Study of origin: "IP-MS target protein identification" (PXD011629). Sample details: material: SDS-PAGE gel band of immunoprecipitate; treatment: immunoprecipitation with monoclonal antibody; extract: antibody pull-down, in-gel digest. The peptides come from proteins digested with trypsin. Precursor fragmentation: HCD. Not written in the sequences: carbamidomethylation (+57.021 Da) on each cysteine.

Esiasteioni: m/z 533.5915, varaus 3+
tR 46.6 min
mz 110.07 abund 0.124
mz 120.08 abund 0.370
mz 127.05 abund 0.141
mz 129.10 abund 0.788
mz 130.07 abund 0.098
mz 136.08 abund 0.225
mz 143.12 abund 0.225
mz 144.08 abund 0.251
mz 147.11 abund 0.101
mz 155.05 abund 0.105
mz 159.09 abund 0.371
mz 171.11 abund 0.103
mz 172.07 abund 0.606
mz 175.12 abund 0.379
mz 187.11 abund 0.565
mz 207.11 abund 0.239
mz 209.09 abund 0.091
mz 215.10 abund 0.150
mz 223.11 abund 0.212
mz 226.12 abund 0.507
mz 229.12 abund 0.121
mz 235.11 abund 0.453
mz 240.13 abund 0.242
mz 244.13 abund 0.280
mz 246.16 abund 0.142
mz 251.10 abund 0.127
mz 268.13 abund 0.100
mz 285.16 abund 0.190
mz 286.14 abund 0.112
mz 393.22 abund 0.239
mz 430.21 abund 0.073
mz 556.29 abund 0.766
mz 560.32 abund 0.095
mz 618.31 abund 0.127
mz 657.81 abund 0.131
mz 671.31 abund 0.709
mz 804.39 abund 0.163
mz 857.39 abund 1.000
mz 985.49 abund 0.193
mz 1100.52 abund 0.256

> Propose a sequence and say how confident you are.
{"NGIDVDKWDYFAR": 0.99}

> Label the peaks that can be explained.
175.12 (y1) | 246.16 (y2) | 393.22 (y3) | 556.29 (y4) | 671.31 (y5) | 857.39 (y6) | 985.49 (y7) | 1100.52 (y8) | 657.81 (y10++) | 172.07 (b2) | 285.16 (b3) | 155.05 (b2-NH3) | 268.13 (b3-NH3) | 144.08 (a2) | 143.12 (GI-CO internal) | 171.11 (GI internal) | 187.11 (DV-CO internal) | 215.10 (DV internal) | 229.12 (ID internal) | 244.13 (DK internal) | 286.14 (GID internal) | 430.21 (DKW internal) | 120.08 (imm(F)) | 136.08 (imm(Y)) | 159.09 (imm(W))

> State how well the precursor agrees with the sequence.
Calc. m/z 533.5914, error +0.1 ppm.